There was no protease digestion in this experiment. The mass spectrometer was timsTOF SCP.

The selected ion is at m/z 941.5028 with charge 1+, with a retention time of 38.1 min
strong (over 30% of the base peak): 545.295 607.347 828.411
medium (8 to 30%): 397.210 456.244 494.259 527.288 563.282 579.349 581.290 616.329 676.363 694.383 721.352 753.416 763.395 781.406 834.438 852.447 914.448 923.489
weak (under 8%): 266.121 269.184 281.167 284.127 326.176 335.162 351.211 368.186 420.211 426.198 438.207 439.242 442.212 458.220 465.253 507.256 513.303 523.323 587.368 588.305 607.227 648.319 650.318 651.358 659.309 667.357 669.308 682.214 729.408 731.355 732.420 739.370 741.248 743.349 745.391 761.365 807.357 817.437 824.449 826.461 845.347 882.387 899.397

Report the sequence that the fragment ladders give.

In neutral form, the 1+ precursor at m/z 941.5028 has a mass of 940.496 Da.

y series, read from the C-terminus, beginning at water plus a proton (19.018):
y ion 335.162: +316.144 = an open gap
y ion 545.295: +210.133 = a mass that would fit L/I + P
y ion 616.329: +71.034 = A
y ion 731.355: +115.026 = D
y ion 828.411: +97.056 = P
Taking the last y ion from MH+ leaves 113.09 = L/I

In the b series, reading runs from the N-terminus and begins at a proton (1.007):
b ion 326.176: +325.169 = an open gap
b ion 397.210: +71.034 = A
b ion 494.259: +97.049 = P
b ion 607.347: +113.088 = L/I
b ion 694.383: +87.036 = S
b ion 781.406: +87.023 = S
b ion 852.447: +71.041 = A
The last b ion falls 71.05 short of MH+ minus water, which corresponds to A

The matched sequence, IPDAPLSSAA, has a theoretical mass of 940.487 Da. Telling L from I takes more than these masses.

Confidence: secure, 99%
What each peak is: internal PDA (284.127), b3 (326.176), y4 (335.162), b4 (397.210), internal PLSSA (456.244), b5 (494.259), y6-H2O (527.288), y6 (545.295), a6 (579.349), internal PDAPLS (581.290), b6 (607.347), y7 (616.329), b7-H2O (676.363), b7 (694.383), y8 (731.355), a8 (753.416), b8-H2O (763.395), b8 (781.406), a9 (824.449), y9 (828.411), b9-H2O (834.438), b9 (852.447), p-H2O (923.489)